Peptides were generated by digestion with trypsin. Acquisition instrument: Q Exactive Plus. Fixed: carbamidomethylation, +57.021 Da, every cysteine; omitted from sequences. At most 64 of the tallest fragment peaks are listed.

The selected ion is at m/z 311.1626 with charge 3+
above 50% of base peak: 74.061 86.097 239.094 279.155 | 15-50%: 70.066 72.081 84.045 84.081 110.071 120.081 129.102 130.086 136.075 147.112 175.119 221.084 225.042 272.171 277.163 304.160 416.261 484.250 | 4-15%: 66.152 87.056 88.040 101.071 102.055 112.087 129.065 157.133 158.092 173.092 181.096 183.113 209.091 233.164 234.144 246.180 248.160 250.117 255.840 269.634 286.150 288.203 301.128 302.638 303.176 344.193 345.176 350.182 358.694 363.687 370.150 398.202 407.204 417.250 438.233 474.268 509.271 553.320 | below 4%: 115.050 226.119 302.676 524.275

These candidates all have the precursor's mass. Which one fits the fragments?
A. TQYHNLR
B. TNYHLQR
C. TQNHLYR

B, peptide TNYHLQR. For the b and y ions, the match counts are 2 for A, 6 for B and 1 for C.

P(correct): 99%
Ions assigned: 175.12 = y1 | 303.18 = y2 | 416.26 = y3 | 553.32 = y4 | 277.16 = y4 2+ | 358.69 = y5 2+ | 158.09 = y1-NH3 | 286.15 = y2-NH3 | 350.18 = y5-NH3 2+ | 407.20 = y6-NH3 2+ | 74.06 = a1 | 84.05 = Imm-Q-NH3 | 86.10 = Imm-L/I | 87.06 = Imm-N | 101.07 = Imm-Q | 110.07 = Imm-H | 112.09 = Imm-R-NH3 | 136.08 = Imm-Y